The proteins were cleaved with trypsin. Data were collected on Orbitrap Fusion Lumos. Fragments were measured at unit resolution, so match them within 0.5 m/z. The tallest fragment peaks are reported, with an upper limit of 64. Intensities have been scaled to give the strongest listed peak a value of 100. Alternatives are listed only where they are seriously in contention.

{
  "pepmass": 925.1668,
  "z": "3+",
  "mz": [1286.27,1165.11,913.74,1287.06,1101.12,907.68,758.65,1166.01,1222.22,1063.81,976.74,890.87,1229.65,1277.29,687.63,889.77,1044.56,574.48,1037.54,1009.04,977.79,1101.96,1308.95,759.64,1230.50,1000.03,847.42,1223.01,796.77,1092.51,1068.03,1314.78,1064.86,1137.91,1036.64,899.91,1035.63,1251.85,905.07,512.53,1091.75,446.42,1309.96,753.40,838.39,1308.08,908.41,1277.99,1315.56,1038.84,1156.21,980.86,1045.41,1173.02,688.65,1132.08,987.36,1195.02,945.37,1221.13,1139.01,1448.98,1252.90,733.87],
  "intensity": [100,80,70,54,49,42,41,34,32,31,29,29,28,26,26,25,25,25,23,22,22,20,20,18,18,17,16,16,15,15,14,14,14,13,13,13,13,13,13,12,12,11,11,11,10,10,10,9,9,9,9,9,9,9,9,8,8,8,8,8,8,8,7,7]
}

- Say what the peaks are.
  y4	446.42
y5	574.48
y6	687.63
y7	758.65
y8	889.77
y9	976.74
y10	1063.81
y12	1251.85
y13	1308.95
y22++	1068.03
y23++	1132.08
b5	512.53
b10	1038.84
b11	1137.91
b12	1195.02
b13	1308.08
b19++	899.91
b24++	1165.11
b9-H2O	907.68
b17-H2O++	796.77
b18-H2O++	847.42
b19-H2O++	890.87
b23-H2O++	1091.75
y6 isotope	688.65
y7 isotope	759.64
y9 isotope	977.79
y10 isotope	1064.86
b11 isotope	1139.01
y12 isotope	1252.90
y13 isotope	1309.96

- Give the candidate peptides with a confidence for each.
  AVELVKPGMIVGLGTGSTSSMAIQELGK (99%)